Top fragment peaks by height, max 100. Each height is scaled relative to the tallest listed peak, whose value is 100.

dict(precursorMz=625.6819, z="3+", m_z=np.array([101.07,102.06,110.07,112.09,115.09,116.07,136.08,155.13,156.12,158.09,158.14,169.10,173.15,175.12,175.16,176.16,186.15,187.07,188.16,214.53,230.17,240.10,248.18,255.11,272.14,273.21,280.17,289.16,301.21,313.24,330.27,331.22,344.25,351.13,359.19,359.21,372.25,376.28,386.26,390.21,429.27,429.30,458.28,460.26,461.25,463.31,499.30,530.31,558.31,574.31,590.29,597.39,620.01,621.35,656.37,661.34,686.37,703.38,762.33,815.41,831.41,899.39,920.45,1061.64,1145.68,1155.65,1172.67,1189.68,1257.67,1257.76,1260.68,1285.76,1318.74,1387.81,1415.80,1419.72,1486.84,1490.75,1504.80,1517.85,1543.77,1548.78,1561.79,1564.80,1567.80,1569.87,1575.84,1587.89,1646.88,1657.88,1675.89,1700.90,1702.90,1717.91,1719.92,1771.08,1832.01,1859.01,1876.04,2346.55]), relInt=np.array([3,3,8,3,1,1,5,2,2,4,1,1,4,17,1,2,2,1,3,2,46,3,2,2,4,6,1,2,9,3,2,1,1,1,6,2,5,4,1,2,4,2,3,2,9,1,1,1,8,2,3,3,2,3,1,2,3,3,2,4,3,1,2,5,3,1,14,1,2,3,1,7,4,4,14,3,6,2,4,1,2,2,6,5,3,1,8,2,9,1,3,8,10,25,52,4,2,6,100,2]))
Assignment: (tmt)-AAGEQEK(tmt)LEATNR - 0.99
Chemical formula: C73[13C]8H137N21[15N]2O27
Share of listed intensity explained: 30%
Cleavages seen: 12 of 12
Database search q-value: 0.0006
Fragment ions:
whole tag 230.17
y1 175.12
b7 1172.67
b1 301.21
y4 461.25
b4 558.31
b8 1285.76
a1 273.21
b2 372.25
y2-NH3 272.14
b6 815.41
b3 429.27
y1-NH3 158.09
immonium R-NH3 112.09
y5 590.29
immonium Q 101.07
y6 703.38
immonium E 102.06
a8 1257.76
b5 686.37
precursor-NH3 3+ 620.01
y3 390.21
y2 289.16
a2 344.25
b7-NH3 1155.65
a4 530.31
y8 1189.68

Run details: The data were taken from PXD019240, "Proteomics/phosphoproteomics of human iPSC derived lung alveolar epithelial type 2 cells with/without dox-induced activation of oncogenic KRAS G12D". Sample species: Homo sapiens. Peptides were produced with trypsin as the protease. Which instrument? Q Exactive HF-X. Charge deconvolution was applied to those fragments whose charge was readable.